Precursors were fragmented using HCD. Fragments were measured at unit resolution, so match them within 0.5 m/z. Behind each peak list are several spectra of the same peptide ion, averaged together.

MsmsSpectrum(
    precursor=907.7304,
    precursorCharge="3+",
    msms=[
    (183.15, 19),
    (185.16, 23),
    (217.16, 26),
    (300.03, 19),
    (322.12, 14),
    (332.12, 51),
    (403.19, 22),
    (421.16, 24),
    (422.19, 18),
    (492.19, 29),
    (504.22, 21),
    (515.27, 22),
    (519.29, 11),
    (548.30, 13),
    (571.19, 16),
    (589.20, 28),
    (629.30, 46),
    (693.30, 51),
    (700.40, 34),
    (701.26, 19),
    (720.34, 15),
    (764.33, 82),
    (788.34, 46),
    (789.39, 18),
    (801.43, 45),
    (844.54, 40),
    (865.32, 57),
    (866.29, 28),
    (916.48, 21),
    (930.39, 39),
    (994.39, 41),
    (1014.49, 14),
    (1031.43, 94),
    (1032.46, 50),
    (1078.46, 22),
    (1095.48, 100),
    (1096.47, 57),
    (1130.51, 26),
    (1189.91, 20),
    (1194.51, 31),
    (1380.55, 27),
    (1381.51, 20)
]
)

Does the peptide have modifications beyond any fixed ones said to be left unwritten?
Yes, the peptide is modified: oxidation on M10 and oxidation on M25.

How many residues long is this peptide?
26 residues in total.

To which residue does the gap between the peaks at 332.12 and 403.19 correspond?
For a gap of 71.07, the match is alanine (A), with residue mass 71.04.

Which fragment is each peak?
322.12 y2, 421.16 y3, 492.19 y4, 693.30 y6, 764.33 y7, 865.32 y8, 994.39 y9, 1095.48 y10, 548.30 y10++, 1194.51 y11, 332.12 b3, 403.19 b4, 589.20 b6, 1380.55 b14, 1078.46 y10-NH3, 571.19 b6-H2O, 866.29 y8 isotope, 1096.47 y10 isotope, 1381.51 b14 isotope

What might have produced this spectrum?
FALADAGDGM(ox)DDANFVTETANSAVM(ox)R
ID confidence: 0.99
Next best: nothing close

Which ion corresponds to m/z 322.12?
The ion at m/z 322.12 is y2, corresponding to the last 2 residues (MR), charge 1+.